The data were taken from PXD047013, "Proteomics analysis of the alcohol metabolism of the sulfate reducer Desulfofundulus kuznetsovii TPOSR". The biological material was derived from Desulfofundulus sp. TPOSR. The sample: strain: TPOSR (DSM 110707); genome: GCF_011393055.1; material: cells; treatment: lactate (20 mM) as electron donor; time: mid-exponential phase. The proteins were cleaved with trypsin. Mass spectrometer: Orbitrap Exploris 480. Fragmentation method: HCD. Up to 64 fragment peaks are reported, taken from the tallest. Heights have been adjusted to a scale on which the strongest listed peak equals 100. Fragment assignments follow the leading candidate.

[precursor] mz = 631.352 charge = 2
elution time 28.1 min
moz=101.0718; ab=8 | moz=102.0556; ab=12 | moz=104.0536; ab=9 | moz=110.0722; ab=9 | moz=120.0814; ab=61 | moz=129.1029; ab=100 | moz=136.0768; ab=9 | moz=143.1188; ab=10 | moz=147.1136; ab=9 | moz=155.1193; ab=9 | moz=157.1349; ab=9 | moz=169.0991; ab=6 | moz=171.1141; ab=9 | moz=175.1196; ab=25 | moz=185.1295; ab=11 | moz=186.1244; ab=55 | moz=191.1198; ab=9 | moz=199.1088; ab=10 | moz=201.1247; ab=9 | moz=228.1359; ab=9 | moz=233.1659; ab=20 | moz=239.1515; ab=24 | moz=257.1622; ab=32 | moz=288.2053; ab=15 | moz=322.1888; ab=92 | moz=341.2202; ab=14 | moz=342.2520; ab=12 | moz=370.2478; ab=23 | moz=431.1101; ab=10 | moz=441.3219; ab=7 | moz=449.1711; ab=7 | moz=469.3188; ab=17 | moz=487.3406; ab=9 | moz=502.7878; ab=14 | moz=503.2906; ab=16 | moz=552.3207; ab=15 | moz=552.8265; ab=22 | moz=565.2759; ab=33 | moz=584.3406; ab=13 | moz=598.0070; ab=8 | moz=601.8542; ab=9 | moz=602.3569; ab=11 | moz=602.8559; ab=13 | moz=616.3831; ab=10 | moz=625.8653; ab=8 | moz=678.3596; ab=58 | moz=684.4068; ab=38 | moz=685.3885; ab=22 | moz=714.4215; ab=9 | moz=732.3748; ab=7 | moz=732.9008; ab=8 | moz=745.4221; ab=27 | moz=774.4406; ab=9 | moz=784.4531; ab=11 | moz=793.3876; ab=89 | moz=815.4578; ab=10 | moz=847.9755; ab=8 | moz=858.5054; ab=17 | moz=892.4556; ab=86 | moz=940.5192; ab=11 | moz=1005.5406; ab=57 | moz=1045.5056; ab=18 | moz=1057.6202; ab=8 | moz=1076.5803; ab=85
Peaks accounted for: [(175.1196, "y1"), (322.1888, "y2"), (565.2759, "y5"), (678.3596, "y6"), (793.3876, "y7"), (892.4556, "y8"), (1005.5406, "y9"), (1076.5803, "y10"), (186.1244, "b2"), (257.1622, "b3"), (370.2478, "b4"), (469.3188, "b5"), (584.3406, "b6"), (940.5192, "b10"), (169.0991, "b2-17"), (239.1515, "b3-18"), (342.2520, "a4"), (441.3219, "a5"), (143.1188, "internal LG-28"), (157.1349, "internal AL-28"), (171.1141, "internal LG"), (185.1295, "internal AL"), (120.0814, "F immonium")]
Putative peptide: GKALVDLGADFR, probability 99%
Mods: none; Chemical formula: C56H92N16O17; Backbone bonds with an ion: 8 of 11; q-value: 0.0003; Protein match: N-acetyl-gamma-glutamyl-phosphate reductase (argC, A0A1M6J209); Termini: one end was not made by the enzyme; Order taken from the database: G1-K2, G8-D10